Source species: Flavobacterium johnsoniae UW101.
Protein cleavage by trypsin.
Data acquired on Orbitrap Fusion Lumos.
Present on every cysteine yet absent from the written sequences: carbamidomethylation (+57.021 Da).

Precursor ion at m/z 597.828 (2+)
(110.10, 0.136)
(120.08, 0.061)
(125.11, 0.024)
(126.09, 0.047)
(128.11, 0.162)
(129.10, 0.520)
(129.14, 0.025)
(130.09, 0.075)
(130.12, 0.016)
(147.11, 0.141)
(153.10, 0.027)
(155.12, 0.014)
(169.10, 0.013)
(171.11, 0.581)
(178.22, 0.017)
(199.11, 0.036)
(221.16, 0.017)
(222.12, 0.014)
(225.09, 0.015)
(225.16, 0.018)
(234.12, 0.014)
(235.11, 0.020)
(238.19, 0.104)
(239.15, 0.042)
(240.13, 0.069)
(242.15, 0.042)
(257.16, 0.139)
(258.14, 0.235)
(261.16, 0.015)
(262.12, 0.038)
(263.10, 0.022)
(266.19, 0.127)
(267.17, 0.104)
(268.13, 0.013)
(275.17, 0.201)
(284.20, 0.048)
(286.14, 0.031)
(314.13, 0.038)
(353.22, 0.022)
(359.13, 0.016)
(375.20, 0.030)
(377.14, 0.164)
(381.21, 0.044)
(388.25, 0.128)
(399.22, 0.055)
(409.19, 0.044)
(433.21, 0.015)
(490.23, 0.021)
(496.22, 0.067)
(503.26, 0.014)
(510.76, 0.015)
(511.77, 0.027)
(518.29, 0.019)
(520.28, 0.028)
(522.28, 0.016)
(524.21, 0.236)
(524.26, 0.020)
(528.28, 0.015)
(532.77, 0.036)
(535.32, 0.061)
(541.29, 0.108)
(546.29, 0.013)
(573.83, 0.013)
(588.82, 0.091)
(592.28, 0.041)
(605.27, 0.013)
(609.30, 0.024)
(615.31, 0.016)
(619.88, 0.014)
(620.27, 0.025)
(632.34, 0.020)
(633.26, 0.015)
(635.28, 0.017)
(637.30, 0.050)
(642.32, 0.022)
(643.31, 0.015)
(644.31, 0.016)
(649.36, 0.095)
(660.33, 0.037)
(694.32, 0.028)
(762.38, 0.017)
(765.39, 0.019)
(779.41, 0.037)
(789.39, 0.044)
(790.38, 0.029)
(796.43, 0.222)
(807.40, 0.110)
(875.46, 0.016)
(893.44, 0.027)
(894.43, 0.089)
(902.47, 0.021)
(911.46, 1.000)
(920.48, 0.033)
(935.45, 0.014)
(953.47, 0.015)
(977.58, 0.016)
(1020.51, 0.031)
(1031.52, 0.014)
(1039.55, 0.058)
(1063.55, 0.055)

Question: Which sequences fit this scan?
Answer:
1. (+42.01)-LKDFNFIQK | 85%

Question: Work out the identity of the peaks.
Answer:
120.08,imm(F)
128.11,a1+
129.10,y1-H2O+
130.09,y1-NH3+
147.11,y1+
234.12,internal FN-CO
235.11,internal DF-CO
242.15,internal IQ
257.16,y2-H2O+
258.14,y2-NH3+
261.16,internal FI
262.12,internal FN
263.10,internal DF
266.19,b2-H2O+
267.17,b2-NH3+
275.17,y2+
284.20,b2+
375.20,internal NFI
377.14,internal DFN
381.21,b3-H2O+
388.25,y3+
399.22,b3+
409.19,internal FNF
503.26,internal NFIQ
511.77,y8-NH3++
518.29,y4-NH3+
520.28,y8++
524.21,internal DFNF
528.28,b4-H2O+
535.32,y4+
546.29,b4+
588.82,p-H2O++
632.34,y5-NH3+
642.32,b5-H2O+
643.31,b5-NH3+
649.36,y5+
660.33,b5+
779.41,y6-NH3+
789.39,b6-H2O+
790.38,b6-NH3+
796.43,y6+
807.40,b6+
893.44,y7-H2O+
894.43,y7-NH3+
902.47,b7-H2O+
911.46,y7+
920.48,b7+
1031.52,b8-NH3+
1039.55,y8+

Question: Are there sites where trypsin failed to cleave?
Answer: The peptide has 1, after K2.

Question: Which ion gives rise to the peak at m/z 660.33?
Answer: m/z 660.33 = b5+; the first 5 residues (LKDFN), charge 1+.

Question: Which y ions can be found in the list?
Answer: y1, y2, y3, y4, y5, y6, y7 and y8.

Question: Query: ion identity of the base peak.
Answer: m/z 911.46 represents y7+, namely the last 7 residues (DFNFIQK), charge 1+.